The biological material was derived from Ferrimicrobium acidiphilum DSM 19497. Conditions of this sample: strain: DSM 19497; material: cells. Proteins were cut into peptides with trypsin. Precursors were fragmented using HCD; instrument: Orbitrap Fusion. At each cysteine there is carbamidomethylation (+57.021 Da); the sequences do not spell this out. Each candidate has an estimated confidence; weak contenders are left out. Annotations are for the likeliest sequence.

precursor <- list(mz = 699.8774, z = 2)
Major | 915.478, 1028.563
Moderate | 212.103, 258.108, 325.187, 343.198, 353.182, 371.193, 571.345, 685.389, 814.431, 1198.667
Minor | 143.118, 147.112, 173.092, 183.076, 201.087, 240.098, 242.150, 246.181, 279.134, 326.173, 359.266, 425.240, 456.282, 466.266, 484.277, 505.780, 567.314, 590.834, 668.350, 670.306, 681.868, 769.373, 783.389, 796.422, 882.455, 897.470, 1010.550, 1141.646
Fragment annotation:
- 147.112: y1 +K
- 246.181: y2 +V
- 359.266: y3 +L
- 571.345: y5 +PD
- 685.389: y6 +N
- 343.198: y6++
- 814.431: y7 +E
- 915.478: y8 +T
- 1028.563: y9 +L
- 1141.646: y10 +L
- 1198.667: y11 +G
- 201.087: b2 +EA
- 258.108: b3 +G
- 371.193: b4 +L
- 484.277: b5 +L
- 456.282: y4-H2O
- 796.422: y7-H2O
- 897.470: y8-H2O
- 1010.550: y9-H2O
- 505.780: y9-H2O++
- 590.834: y11-H2O++
- 183.076: b2-H2O
- 240.098: b3-H2O
- 353.182: b4-H2O
- 466.266: b5-H2O
- 567.314: b6-H2O
- 173.092: a2
- 212.103: int NP
- 242.150: int AGL
- 326.173: int PDL
- 425.240: int PDLV
First choice: EAGLLTENPDLVK
Match probability: 99%
PTMs: none | Elemental formula: C61H103N15O22 | Theoretical neutral mass: 1397.7402 Da | Precursor mass error: +0.0 ppm | Matched intensity: 89% | Cleavages seen: 10 of 12 | Protein: Glucokinase (glkA, A0A0D8FYT2) | Position in protein: 182-194 | Measured neutral mass: 1397.740 Da | Order taken from the database: E1-A2, P9-D10